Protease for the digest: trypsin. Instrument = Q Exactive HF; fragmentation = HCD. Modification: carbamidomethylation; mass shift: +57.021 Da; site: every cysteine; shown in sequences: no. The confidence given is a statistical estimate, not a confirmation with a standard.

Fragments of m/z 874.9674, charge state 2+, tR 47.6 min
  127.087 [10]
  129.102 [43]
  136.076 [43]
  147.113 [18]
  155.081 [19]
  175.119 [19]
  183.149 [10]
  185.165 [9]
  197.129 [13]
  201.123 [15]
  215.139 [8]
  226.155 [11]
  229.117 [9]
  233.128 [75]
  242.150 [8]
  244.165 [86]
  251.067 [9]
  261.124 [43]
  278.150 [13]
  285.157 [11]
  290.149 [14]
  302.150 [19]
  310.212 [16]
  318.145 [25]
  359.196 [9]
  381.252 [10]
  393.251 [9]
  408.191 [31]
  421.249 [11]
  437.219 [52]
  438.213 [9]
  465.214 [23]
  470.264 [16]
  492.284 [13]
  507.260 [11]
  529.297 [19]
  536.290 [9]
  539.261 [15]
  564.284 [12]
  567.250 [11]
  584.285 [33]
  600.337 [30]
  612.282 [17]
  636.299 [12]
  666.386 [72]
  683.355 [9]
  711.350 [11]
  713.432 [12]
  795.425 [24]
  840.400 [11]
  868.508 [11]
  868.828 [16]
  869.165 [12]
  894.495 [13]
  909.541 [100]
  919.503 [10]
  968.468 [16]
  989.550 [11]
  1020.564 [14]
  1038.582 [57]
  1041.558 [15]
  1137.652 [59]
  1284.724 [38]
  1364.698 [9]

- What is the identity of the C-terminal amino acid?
  The residue is lysine (K).

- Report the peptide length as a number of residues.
  The peptide is 16 residues long.

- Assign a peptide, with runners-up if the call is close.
  - FGPYFVEPVIAGLDPK, near certain, 99%

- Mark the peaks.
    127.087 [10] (unassigned)
  129.102 [43] (y(1)-18)
  136.076 [43] (Y immonium)
  147.113 [18] (y(1))
  155.081 [19] (unassigned)
  175.119 [19] (unassigned)
  183.149 [10] (unassigned)
  185.165 [9] (unassigned)
  197.129 [13] (unassigned)
  201.123 [15] (unassigned)
  215.139 [8] (unassigned)
  226.155 [11] (y(2)-18)
  229.117 [9] (unassigned)
  233.128 [75] (unassigned)
  242.150 [8] (int IAG)
  244.165 [86] (y(2))
  251.067 [9] (unassigned)
  261.124 [43] (unassigned)
  278.150 [13] (unassigned)
  285.157 [11] (unassigned)
  290.149 [14] (unassigned)
  302.150 [19] (b(3))
  310.212 [16] (int PVI)
  318.145 [25] (int GPY)
  359.196 [9] (y(3))
  381.252 [10] (int PVIA)
  393.251 [9] (unassigned)
  408.191 [31] (int PYF)
  421.249 [11] (unassigned)
  437.219 [52] (a(4))
  438.213 [9] (unassigned)
  465.214 [23] (b(4))
  470.264 [16] (unassigned)
  492.284 [13] (unassigned)
  507.260 [11] (int PYFV)
  529.297 [19] (y(5))
  536.290 [9] (unassigned)
  539.261 [15] (unassigned)
  564.284 [12] (unassigned)
  567.250 [11] (unassigned)
  584.285 [33] (a(5))
  600.337 [30] (y(6))
  612.282 [17] (b(5))
  636.299 [12] (int PYFVE)
  666.386 [72] (unassigned)
  683.355 [9] (a(6))
  711.350 [11] (b(6))
  713.432 [12] (unassigned)
  795.425 [24] (unassigned)
  840.400 [11] (b(7))
  868.508 [11] (unassigned)
  868.828 [16] (unassigned)
  869.165 [12] (unassigned)
  894.495 [13] (unassigned)
  909.541 [100] (y(9))
  919.503 [10] (unassigned)
  968.468 [16] (unassigned)
  989.550 [11] (unassigned)
  1020.564 [14] (y(10)-18)
  1038.582 [57] (y(10))
  1041.558 [15] (unassigned)
  1137.652 [59] (y(11))
  1284.724 [38] (y(12))
  1364.698 [9] (unassigned)